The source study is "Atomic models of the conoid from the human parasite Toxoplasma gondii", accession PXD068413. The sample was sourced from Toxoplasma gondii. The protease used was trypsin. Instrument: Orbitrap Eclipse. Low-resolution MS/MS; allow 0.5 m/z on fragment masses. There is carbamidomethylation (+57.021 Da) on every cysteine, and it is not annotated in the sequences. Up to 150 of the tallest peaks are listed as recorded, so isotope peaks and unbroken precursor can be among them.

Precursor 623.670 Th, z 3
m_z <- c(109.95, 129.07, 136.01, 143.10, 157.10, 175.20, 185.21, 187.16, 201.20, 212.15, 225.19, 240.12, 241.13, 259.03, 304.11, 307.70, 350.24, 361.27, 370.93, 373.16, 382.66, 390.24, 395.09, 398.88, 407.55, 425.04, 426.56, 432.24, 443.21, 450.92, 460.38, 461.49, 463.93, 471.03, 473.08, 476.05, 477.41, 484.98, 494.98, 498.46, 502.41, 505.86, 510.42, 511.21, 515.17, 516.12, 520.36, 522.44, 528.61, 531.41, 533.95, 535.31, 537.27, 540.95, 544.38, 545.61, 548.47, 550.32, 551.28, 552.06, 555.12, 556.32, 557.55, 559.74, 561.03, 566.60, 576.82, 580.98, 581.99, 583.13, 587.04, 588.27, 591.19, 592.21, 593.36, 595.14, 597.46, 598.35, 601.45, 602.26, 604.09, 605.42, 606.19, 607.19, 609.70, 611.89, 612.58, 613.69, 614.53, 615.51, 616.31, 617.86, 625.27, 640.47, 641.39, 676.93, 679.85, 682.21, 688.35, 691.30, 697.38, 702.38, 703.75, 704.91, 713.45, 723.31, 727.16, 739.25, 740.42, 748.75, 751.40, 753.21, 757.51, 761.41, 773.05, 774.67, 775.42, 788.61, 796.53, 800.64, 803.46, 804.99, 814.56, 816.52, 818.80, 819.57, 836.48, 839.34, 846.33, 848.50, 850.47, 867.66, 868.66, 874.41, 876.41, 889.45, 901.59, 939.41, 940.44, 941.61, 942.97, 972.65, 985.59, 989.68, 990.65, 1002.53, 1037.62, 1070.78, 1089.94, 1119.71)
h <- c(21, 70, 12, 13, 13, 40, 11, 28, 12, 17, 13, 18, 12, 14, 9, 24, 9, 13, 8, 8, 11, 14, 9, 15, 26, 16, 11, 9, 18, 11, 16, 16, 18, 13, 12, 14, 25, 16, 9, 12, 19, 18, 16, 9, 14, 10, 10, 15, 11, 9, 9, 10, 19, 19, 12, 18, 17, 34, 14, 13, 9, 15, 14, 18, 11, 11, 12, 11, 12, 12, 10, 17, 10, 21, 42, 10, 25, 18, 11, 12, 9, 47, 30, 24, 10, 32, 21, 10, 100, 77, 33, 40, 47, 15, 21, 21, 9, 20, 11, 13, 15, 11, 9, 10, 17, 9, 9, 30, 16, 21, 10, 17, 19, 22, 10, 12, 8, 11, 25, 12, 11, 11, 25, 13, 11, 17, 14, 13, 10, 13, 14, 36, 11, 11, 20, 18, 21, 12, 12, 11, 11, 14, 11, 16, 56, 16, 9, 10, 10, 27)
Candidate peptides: {"RLPGSEVGATSTVHSSKR": "very strong, 99%"}
Chemical formula: C77H133N27O27
Calculated monoisotopic mass: 1867.9864 Da
Share of listed intensity explained: 19%
Cleavages seen: 10 of 17
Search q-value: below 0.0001
Protein match: Transmembrane protein (TGME49_205680, S8GN16)
Protein's organism: Toxoplasma gondii
Peak assignments: y5 (614.53) | a1 (129.07) | y1 (175.20) | precursor-18^3 (617.86) | b9 (867.66) | y5-17 (597.46) | y4 (477.41) | y7 (814.56) | b8 (796.53) | y8 (901.59) | y6 (713.45) | b10^2 (484.98) | y4-17 (460.38) | b6 (640.47) | y16^2 (800.64) | b9 isotope (868.66)